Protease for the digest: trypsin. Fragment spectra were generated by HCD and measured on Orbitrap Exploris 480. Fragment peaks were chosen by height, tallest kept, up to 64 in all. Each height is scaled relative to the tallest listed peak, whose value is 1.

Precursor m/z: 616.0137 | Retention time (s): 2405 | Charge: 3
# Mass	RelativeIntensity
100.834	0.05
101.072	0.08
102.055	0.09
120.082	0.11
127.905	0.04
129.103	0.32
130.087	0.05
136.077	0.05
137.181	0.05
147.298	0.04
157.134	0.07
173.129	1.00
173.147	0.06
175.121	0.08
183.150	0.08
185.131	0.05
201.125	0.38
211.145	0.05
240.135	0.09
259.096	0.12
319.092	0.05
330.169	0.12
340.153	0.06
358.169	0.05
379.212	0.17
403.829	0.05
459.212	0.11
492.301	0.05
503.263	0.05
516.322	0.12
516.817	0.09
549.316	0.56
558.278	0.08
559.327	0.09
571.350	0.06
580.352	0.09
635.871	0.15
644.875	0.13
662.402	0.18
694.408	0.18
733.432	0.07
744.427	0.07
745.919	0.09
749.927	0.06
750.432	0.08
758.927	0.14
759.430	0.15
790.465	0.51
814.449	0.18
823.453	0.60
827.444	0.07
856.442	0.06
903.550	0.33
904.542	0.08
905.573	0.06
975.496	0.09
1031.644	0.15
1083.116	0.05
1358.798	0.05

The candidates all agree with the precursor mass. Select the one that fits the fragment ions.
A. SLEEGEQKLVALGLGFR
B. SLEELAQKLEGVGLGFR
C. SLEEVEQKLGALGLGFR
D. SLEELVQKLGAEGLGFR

The answer is C, SLEEVEQKLGALGLGFR. Count of matched b and y ions: 12 for A, 10 for B, 19 for C and 10 for D.

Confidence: very high, 99%
Marked peaks:
173.129,a2
823.453,y15^2+
549.316,y5
790.465,y8
201.125,b2
903.550,y9
662.402,y6
814.449,y15-H2O^2+
694.408,y13^2+
379.212,y3
635.871,y12-H2O^2+
759.430,y14^2+ 13C
1031.644,y10
758.927,y14^2+
644.875,y12^2+
330.169,b3
516.322,y10^2+
259.096,internal EE
459.212,b4
120.082,imm(F)
580.352,y11^2+
102.055,imm(E)
175.121,y1
750.432,y14-NH3^2+
101.072,imm(Q)
558.278,b5
827.444,b16-H2O^2+
733.432,y7
157.134,internal AL-CO
749.927,y14-H2O^2+
492.301,y4
185.131,internal AL